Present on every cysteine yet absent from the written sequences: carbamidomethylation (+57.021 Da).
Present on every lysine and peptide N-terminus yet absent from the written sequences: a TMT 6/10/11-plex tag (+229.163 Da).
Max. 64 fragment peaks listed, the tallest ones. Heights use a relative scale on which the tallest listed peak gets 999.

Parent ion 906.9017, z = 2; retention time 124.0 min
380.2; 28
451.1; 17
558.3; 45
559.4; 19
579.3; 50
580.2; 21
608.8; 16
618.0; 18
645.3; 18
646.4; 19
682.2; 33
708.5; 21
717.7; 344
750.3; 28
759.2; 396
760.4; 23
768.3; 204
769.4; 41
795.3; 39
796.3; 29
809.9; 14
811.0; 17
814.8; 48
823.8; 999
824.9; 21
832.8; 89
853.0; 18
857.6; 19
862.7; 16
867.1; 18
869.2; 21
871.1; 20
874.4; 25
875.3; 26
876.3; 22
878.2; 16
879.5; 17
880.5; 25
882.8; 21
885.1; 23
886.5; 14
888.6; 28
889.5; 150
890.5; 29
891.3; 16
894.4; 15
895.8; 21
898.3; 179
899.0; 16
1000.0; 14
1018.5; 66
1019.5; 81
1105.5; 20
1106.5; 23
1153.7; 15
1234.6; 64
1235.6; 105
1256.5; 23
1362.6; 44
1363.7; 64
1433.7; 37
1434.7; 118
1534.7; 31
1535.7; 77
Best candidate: TNISDEESEQATEM, firm, 99%
Modified residues: only the fixed ones
Molecular formula: C69[13C]4H118N17[15N]O33S
Calculated mass: 1811.7934 Da
Share of listed intensity explained: 16%
Cleavages seen: 9 of 13
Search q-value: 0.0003
Observed mass: 1811.789 Da
Specificity: one end was not made by the enzyme
Fragment matches:
b6	889.5
b7	1018.5
b9	1234.6
y5	579.3
b3	558.3
b10	1362.6
y7	795.3
b11	1433.7
b12	1534.7
b6 isotope	890.5
y3	380.2
b5	760.4
y5 isotope	580.2
b8	1105.5
b3 isotope	559.4

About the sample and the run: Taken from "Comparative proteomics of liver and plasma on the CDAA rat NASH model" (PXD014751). Organism(s): Rattus norvegicus. Sample conditions: strain: Han Wistar (RjHan:WI); time: 12 weeks on diet; diet: CDAA and CSAA animals mixed in one TMT plex. Proteins were proteolysed with trypsin. MS2 spectra: CID, acquired on Orbitrap Fusion Lumos. Expect fragment mass errors of up to 0.5 m/z.